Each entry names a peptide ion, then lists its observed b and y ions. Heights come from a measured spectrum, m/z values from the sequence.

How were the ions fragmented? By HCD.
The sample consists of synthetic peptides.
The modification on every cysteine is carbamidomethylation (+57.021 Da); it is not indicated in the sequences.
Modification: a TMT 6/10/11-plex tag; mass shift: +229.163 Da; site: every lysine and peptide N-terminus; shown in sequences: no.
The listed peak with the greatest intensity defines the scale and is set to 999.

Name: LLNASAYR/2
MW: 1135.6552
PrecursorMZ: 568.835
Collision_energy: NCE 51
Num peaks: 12
175.119 969 y1
338.182 110 y2
343.254 999 b1
409.219 60 y3
456.338 589 b2
496.251 50 y4
567.289 60 y5
570.381 889 b3
641.418 300 b4
681.331 40 y6
728.450 130 b5
794.416 50 y7

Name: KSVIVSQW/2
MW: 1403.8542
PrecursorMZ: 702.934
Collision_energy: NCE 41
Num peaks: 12
205.097 138 y1
333.156 11 y2
443.810 999 b4^2
493.344 413 b5^2
536.860 184 b6^2
587.428 241 b1
600.889 23 b7^2
674.460 333 b2
773.529 517 b3
886.613 425 b4
985.681 126 b5
1072.713 57 b6

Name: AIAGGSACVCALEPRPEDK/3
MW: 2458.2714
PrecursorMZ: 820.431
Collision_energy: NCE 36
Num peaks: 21
301.207 420 b1
376.276 460 y1
414.291 330 b2
485.328 150 b3
485.780 999 y6^2
491.303 50 y2
542.350 50 b4
686.403 60 b6
717.398 180 y4
757.441 70 b7
871.948 40 b15^2
917.471 60 b8
930.961 50 y14^2
959.472 60 y15^2
970.552 150 y6
987.982 250 y16^2
1016.540 70 b9
1023.501 569 y17^2
1042.509 250 b18^2
1080.043 210 y18^2
1489.734 160 b13